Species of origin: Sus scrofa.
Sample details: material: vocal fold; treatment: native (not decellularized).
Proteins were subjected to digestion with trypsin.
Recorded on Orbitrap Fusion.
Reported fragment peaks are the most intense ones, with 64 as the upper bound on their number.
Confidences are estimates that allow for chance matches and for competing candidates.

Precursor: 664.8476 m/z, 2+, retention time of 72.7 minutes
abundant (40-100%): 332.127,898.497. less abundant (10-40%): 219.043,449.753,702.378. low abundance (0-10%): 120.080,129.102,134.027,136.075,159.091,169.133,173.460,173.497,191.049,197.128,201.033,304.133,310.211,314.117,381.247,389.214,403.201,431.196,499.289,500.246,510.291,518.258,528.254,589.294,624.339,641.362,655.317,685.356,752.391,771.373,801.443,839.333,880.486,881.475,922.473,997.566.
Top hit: C[+58.0055]GLVPVLAENQK
Certainty: firm, 99%
PTMs: carboxymethylation on C1
Elemental formula: C57H97N15O19S
Calculated monoisotopic mass: 1327.6806 Da
Matched intensity: 92%
Backbone bonds with an ion: 8 of 11
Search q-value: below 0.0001
Precursor neutral mass: 1327.681 Da
Fragment matches: 129.102 -> y1-H2O, 134.027 -> a1, 169.133 -> internal-VP-CO, 191.049 -> a2, 197.128 -> internal-VP, 201.033 -> b2-H2O, 219.043 -> b2, 304.133 -> a3, 310.211 -> internal-LVP, 314.117 -> b3-H2O, 332.127 -> b3, 381.247 -> internal-PVLA, 389.214 -> y3, 403.201 -> a4, 431.196 -> b4, 449.753 -> y8^2, 499.289 -> y9^2, 500.246 -> y4-H2O, 510.291 -> internal-PVLAE, 518.258 -> y4, 589.294 -> y5, 624.339 -> internal-PVLAEN, 685.356 -> y6-NH3, 702.378 -> y6, 801.443 -> y7, 880.486 -> y8-H2O, 881.475 -> y8-NH3, 898.497 -> y8, 922.473 -> b9-H2O, 997.566 -> y9